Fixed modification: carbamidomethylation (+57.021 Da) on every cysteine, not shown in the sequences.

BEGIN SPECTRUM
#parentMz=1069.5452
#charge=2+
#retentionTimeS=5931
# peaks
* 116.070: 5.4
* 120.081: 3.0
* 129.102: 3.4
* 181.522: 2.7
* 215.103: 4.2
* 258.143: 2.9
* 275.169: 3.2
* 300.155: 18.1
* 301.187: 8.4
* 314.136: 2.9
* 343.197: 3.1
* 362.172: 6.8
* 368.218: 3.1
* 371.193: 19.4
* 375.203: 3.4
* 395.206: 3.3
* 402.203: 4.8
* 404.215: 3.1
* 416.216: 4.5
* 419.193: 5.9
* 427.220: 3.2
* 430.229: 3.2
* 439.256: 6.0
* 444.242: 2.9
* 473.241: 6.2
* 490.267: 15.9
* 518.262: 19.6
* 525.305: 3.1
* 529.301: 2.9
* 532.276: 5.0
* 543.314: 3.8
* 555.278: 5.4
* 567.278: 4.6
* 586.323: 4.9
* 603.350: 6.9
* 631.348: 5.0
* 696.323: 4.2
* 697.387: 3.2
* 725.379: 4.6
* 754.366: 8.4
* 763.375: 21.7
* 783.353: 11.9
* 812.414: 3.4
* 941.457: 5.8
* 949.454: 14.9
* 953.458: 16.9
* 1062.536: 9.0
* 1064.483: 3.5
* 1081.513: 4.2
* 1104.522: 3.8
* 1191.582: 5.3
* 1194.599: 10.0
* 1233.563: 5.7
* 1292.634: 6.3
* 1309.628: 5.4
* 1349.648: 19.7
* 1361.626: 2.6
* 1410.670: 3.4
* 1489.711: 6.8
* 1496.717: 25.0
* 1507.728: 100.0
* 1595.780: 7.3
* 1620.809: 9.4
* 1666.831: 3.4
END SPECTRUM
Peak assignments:
395.206 y3 +YGR
763.375 y7
949.454 y8 +W
1062.536 y9 +I
1191.582 y10 +E
1292.634 y11 +T
1349.648 y12 +G
1496.717 y13 +F
1595.780 y14 +V
1666.831 y15 +A
543.314 b6
525.305 b6-H2O
258.143 internal SAV
375.203 internal AVFG
120.081 F immonium
Best match: VLATSAVFGTEIWPAAEYGR
Match probability: 99%
PTMs: none; Mass error: -4.0 ppm; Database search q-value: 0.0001; From protein: Uroporphyrin-III C-methyltransferase (KIW84_071672, A0A9D4VL64); Location: 169-188; Protein's organism: Pisum sativum; Precursor neutral mass: 2137.076 Da; Order not shown by the fragments: V1-S5, P14-E17, Y18-R20

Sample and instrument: Biological source: Lathyrus oleraceus. The sample: material: chloroplast membrane fraction; extract: sucrose gradient membrane fraction, in-gel tryptic digest. The peptides come from proteins digested with trypsin. Analysis was carried out on Orbitrap Eclipse.